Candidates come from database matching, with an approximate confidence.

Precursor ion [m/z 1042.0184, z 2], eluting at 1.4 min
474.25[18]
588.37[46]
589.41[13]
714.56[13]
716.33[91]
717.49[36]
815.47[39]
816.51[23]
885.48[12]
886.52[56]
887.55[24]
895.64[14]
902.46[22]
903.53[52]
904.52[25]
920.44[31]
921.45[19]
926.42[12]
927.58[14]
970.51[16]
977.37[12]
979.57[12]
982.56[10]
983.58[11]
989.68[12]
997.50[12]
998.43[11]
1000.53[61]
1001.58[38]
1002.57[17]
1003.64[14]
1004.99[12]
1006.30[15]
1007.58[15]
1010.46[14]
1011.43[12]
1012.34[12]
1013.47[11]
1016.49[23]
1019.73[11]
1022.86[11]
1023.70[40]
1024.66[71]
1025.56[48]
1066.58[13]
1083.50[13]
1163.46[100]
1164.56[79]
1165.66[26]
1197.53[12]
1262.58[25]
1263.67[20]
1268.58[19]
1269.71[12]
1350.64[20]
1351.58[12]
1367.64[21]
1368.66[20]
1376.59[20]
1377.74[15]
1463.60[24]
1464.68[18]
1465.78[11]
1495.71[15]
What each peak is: y4 (588.37), y5 +Q (716.33), y6 +V (815.47), y7 +A (886.52), y8 +N (1000.53), y9 +Y (1163.46), y10 +V (1262.58), y11 +N (1376.59), y12 +S (1463.60), b8 (920.44), b9 +Y (1083.50), b10 +N (1197.53), b11 +A (1268.58), b12 +V (1367.64), b13 +Q (1495.71), b8-H2O (902.46), b12-NH3 (1350.64), y3 or b4-H2O (474.25), y4 isotope (589.41), y5 isotope (717.49), y6 isotope (816.51), y7 isotope (887.55), b8 isotope (921.45), y8 isotope (1001.58), y9 isotope (1164.56), y10 isotope (1263.67), b11 isotope (1269.71), b12-NH3 isotope (1351.58), b12 isotope (1368.66), y11 isotope (1377.74), y12 isotope (1464.68)
What it could be:
- LYTNQSNVYNAVQNWLR (prob. 0.99)
PTMs: none
Formula: C93H139N27O28
Theoretical neutral mass: 2082.0283 Da
Intensity explained: 61%
Neutral mass: 2082.022 Da
Order taken from the database: L1-Q5, N14-R17

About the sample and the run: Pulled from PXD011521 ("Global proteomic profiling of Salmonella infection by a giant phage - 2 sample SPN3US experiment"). For digestion, trypsin was used. The peptides were measured on LTQ Orbitrap Velos. The fragment scans are low resolution (about ±0.5 m/z).